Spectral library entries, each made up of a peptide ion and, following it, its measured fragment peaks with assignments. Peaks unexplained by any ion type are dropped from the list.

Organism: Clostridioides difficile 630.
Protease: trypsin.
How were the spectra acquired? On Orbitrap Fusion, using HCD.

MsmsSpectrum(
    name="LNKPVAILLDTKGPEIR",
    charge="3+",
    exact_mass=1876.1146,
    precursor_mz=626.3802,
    ions={571.32: (100, "y5"), 268.17: (63, "b5-NH3^2+"), 915.49: (54, "y8"), 1028.57: (46, "y9"), 1141.66: (45, "y10"), 761.45: (39, "y14^2+"), 288.20: (38, "y2"), 800.47: (38, "y7"), 381.25: (37, "int(PVAI)"), 663.39: (28, "y12^2+"), 169.13: (24, "int(PV-CO)"), 197.13: (22, "int(PV)"), 1254.74: (20, "y11"), 699.42: (20, "y6"), 243.14: (19, "int(NK)"), 494.33: (19, "int(PVAIL)"), 228.13: (18, "b2"), 736.47: (17, "b7"), 175.12: (15, "y1"), 1325.76: (14, "y12"), 400.74: (13, "y7^2+"), 514.79: (12, "y9^2+"), 339.20: (12, "b3-NH3"), 849.55: (12, "b8"), 514.30: (12, "y4"), 350.21: (10, "y6^2+"), 211.11: (9, "b2-NH3")}
)
Confidence in the match: 0.99

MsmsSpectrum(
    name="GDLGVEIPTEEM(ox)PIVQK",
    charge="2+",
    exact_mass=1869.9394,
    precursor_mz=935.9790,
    ions={1123.60: (100, "y10-CH4SO"), 1187.60: (81, "y10"), 584.38: (71, "y5"), 286.14: (44, "b3"), 343.16: (36, "b4"), 571.27: (35, "b6"), 604.23: (33, "int(PTEEM(ox))"), 399.22: (21, "int(LGVE)"), 442.23: (21, "b5"), 414.24: (20, "a5"), 374.24: (15, "y3"), 543.28: (14, "a6"), 157.10: (13, "int(GV)"), 553.26: (13, "b6-H2O"), 229.12: (12, "int(DL)"), 325.15: (12, "b4-H2O"), 457.19: (11, "int(PTEE)"), 1236.68: (10, "y11-CH4SO"), 258.14: (10, "a3"), 275.17: (10, "y2"), 340.19: (9, "int(EIP)"), 270.18: (9, "int(LGV)"), 1365.73: (9, "y12-CH4SO"), 731.42: (9, "y6"), 1300.70: (8, "y11"), 315.17: (8, "a4"), 594.31: (8, "y10^2+"), 585.29: (8, "y10-H2O^2+"), 701.28: (7, "int(PTEEM(ox)P)"), 171.11: (7, "int(LG)"), 666.35: (7, "b7-H2O"), 684.36: (6, "b7"), 1429.73: (6, "y12"), 860.45: (6, "y7"), 1169.59: (6, "y10-H2O")}
)
Confidence in the match: 0.99

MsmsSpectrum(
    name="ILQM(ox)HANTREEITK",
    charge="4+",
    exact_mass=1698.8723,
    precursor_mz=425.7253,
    ions={199.18: (100, "a2"), 147.11: (87, "y1"), 599.81: (76, "y10^2+"), 248.16: (67, "y2"), 641.33: (60, "y11-CH4SO^2+"), 1061.56: (56, "y9"), 531.28: (41, "y9^2+"), 990.53: (35, "y8"), 230.15: (24, "y2-H2O"), 400.21: (23, "y10^3+"), 673.33: (23, "y11^2+"), 227.18: (22, "b2"), 591.29: (20, "y10-NH3^2+"), 590.80: (16, "y10-H2O^2+")}
)
Confidence in the match: 0.99